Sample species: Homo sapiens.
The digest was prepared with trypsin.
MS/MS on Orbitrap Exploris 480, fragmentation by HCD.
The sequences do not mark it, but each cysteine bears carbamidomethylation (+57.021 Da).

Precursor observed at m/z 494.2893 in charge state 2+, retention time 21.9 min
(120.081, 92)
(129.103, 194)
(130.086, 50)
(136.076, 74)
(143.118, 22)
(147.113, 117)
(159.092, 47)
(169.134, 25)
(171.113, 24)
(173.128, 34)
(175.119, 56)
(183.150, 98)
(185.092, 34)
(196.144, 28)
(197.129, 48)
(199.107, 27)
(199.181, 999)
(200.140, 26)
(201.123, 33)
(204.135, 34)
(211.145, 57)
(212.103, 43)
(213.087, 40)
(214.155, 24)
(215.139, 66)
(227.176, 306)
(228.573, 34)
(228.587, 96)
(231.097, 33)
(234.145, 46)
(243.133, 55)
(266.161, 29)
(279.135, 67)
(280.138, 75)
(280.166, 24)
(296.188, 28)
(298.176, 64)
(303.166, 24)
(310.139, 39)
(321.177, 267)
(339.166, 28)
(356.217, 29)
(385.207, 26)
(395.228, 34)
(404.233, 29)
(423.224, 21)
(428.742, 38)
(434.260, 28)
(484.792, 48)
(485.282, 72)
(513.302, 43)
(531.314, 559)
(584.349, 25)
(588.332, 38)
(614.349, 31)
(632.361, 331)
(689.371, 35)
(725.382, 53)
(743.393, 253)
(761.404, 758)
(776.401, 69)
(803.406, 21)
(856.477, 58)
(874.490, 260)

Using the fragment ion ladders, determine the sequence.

Charge 2+ and m/z 494.2893 put the neutral mass of the precursor at 986.564 Da.

y ladder as read from the C-terminus, with water plus a proton (19.018) as the base:
y1 147.113: +128.095 = K
y2 234.145: +87.032 = S
y3 321.177: +87.032 = S
y4 434.260: +113.083 = L/I
y5 531.314: +97.054 = P
y6 632.361: +101.047 = T
y7 761.404: +129.043 = E
y8 874.490: +113.086 = L/I
The last y ion falls 113.08 short of MH+, which corresponds to L/I

b ladder, starting at 1.007 for a proton, read from the N-terminus:
b2 227.176: +226.169 = perhaps L/I + L/I
b3 356.217: +129.041 = E

The spectrum is assigned to LLETPISSK, calculated mass 986.565 Da. These steps cannot tell L from I.

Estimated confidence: very strong
Peaks accounted for:
129.103,y1-H2O
130.086,y1-NH3
147.113,y1
171.113,int(TP-CO)
173.128,int(IS-CO)
183.150,int(PI-CO)
199.107,int(TP)
199.181,a2
201.123,int(IS)
211.145,int(PI)
213.087,int(ET-H2O)
215.139,int(LE-CO)
227.176,b2
231.097,int(ET)
234.145,y2
243.133,int(LE)
266.161,y5++
280.166,int(PIS-H2O)
298.176,int(PIS)
303.166,y3-H2O
321.177,y3
356.217,b3
385.207,int(PISS)
428.742,y8-H2O++
434.260,y4
485.282,p-H2O++
513.302,y5-H2O
531.314,y5
614.349,y6-H2O
632.361,y6
743.393,y7-H2O
761.404,y7
856.477,y8-H2O
874.490,y8